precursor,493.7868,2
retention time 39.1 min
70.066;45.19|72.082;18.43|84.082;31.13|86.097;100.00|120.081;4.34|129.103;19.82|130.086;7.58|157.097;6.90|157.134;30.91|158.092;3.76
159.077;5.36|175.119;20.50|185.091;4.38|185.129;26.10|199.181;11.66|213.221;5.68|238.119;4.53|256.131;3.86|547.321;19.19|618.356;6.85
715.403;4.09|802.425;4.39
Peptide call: ALSPASTLAR (confidence 0.99)
Calculated mass: 985.5556 Da
Share of listed intensity explained: 72%
Bond coverage: 4 of 9
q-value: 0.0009
Precursor neutral mass: 985.559 Da
Fragment matches: 70.07 immonium P | 86.10 immonium L/I | 157.10 int. SP-CO | 157.13 a2+ | 158.09 y1-NH3+ | 159.08 int. AS | 175.12 y1+ | 185.09 int. SP | 185.13 b2+ | 238.12 int. SPA-H2O | 256.13 int. SPA | 547.32 y5+ | 618.36 y6+

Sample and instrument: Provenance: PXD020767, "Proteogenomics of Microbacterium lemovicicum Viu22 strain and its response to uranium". The sample was sourced from Microbacterium sp. LEw-1055. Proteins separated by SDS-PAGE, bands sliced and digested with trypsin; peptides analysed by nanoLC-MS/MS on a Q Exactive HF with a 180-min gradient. The sample: strain: Viu22. Digested with trypsin. For these measurements the instrument was Q Exactive HF.